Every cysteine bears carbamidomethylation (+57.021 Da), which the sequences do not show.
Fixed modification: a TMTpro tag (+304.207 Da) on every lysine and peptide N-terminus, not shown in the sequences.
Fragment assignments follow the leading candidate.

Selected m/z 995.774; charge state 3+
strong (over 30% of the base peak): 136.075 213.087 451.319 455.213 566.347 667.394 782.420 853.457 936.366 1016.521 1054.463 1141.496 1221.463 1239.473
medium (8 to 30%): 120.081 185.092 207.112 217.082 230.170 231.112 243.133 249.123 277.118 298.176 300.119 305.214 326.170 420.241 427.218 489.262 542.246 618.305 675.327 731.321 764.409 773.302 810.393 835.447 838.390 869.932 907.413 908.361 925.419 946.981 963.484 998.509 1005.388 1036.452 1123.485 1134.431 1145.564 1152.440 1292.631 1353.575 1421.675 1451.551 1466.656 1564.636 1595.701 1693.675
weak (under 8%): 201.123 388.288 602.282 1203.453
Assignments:
y1	451.319
y2	566.347
y3	667.394
y4	782.420
y5	853.457
y6	1016.521
y7	1145.564
y8	1292.631
y9	1421.675
b1	420.241
b4	773.302
b5	936.366
b7	1152.440
b8	1239.473
b10	1451.551
b11	1564.636
b12	1693.675
y4-18	764.409
y5-18	835.447
y6-18	998.509
b2-98	489.262
b3-98	618.305
b4-98	675.327
b5-98	838.390
b6-98	925.419
b6-18	1005.388
b7-98	1054.463
b7-18	1134.431
b8-98	1141.496
b8-18	1221.463
b10-98	1353.575
b11-98	1466.656
b12-98	1595.701
int(SP)	185.092
int(PD)	213.087
int(SE)	217.082
int(LE)	243.133
int(EF-28)	249.123
int(EF)	277.118
int(SPD)	300.119
int(PDL)	326.170
int(PDLE)	455.213
int(PDLEF)	602.282
int(PDLEFE)	731.321
imm. F	120.081
imm. Y	136.075
cleaved tag	305.214
ID: DS(ph)EGYSESPDLEFEYADTDK
ID confidence: 99%
Alternative assignments: n/a
Modified residues: phosphorylation on S2
Theoretical neutral mass: 2984.2985 Da
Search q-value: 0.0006
Source protein: Striatin-interacting protein 1 (STRIP1, Q5VSL9)
Position in protein: 58-77
Taxon: Homo sapiens
Residues the ladder does not order: S2-G4, S6-E7, P9-D10

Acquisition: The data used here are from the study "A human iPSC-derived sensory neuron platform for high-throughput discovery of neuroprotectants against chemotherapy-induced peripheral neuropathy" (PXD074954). Sample origin: Homo sapiens. The proteins were cleaved with trypsin. Spectra were acquired by HCD fragmentation; the instrument was Orbitrap Ascend.